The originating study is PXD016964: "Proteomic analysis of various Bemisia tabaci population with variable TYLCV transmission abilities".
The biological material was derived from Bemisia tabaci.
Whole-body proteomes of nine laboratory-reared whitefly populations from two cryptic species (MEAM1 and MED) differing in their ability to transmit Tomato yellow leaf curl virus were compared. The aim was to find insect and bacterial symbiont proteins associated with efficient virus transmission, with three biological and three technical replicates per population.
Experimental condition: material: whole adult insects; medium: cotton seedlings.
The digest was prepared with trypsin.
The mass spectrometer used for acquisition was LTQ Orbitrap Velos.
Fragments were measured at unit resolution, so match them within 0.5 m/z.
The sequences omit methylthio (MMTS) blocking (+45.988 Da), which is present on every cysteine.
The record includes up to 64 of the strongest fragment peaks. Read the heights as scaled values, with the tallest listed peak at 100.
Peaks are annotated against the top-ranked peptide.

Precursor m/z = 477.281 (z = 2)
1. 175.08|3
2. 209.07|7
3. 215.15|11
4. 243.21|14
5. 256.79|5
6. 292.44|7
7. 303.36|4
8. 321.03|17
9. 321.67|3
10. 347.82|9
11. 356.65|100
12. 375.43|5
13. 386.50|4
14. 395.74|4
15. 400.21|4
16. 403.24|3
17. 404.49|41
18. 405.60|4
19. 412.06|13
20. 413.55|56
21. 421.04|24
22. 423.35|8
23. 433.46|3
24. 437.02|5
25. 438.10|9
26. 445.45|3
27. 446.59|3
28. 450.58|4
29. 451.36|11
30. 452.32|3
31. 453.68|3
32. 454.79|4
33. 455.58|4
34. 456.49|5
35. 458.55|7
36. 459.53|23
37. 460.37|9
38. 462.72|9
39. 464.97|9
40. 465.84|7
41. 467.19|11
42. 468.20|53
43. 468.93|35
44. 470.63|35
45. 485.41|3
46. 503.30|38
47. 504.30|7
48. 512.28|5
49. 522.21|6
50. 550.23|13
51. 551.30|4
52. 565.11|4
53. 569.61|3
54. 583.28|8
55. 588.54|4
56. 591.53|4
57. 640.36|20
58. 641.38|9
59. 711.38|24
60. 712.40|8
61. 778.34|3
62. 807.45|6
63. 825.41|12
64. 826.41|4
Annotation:
y6^2+	356.65
precursor-18^2+	468.20
b7^2+	404.49
y4	503.30
y7^2+	421.04
y6	711.38
y5	640.36
b2 or y4-18^2+	243.21
b5	550.23
b4	451.36
a2	215.15
y5 isotope	641.38
y6 isotope	712.40
y4 isotope	504.30
b7	807.45
b5 isotope	551.30
b4 isotope	452.32
Hits:
  LEAHVTRK, 99%
Molecular formula: C41H72N14O12 | Monoisotopic mass: 952.5454 Da | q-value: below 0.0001